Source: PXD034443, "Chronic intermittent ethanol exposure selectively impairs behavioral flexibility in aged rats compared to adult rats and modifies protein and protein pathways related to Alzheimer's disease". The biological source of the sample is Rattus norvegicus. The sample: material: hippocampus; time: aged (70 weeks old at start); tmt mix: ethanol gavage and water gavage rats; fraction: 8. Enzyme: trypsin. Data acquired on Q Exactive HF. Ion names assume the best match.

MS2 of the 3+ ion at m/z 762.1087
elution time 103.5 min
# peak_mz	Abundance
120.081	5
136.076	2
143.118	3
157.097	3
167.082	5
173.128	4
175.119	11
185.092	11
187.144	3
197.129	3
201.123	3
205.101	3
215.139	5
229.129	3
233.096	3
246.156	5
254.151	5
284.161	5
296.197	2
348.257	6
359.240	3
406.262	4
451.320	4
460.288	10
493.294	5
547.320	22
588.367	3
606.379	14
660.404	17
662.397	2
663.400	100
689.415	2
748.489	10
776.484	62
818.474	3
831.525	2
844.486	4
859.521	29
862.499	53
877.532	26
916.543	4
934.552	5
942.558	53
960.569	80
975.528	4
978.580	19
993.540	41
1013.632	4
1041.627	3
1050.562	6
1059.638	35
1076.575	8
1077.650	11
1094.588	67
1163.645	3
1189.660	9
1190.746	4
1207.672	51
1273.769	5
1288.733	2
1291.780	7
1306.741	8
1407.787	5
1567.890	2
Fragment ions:
173.128,internal SL-CO
175.119,y1
187.144,internal IT-CO
197.129,internal IT-H2O
201.123,internal SL
205.101,internal TM-CO
215.139,internal IT
229.129,y2-NH3
233.096,internal TM
246.156,y2
359.240,y3
406.262,b1
460.288,y4
493.294,b2
547.320,y5
588.367,b3-H2O
606.379,b3
660.404,y6
663.400,b4
748.489,a5
776.484,b5
844.486,y8-H2O
859.521,b6-H2O
862.499,y8
877.532,b6
960.569,b7-H2O
975.528,y9-H2O
978.580,b7
993.540,y9
1059.638,b8-H2O
1076.575,y10-H2O
1077.650,b8
1094.588,y10
1189.660,y11-H2O
1207.672,y11
1273.769,b10-H2O
1288.733,y12-H2O
1291.780,b10
1306.741,y12
1407.787,y13
Top candidate: [+304.2071]-TSLGITTVLTMTTLSTIAR [99%]
Elemental formula: C93[13C]7H179N23[15N]2O32S
Calculated mass: 2283.3044 Da
Precursor mass error: -0.1 ppm
Bond coverage: 17 of 18
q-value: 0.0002
Residues whose order the peaks leave open: none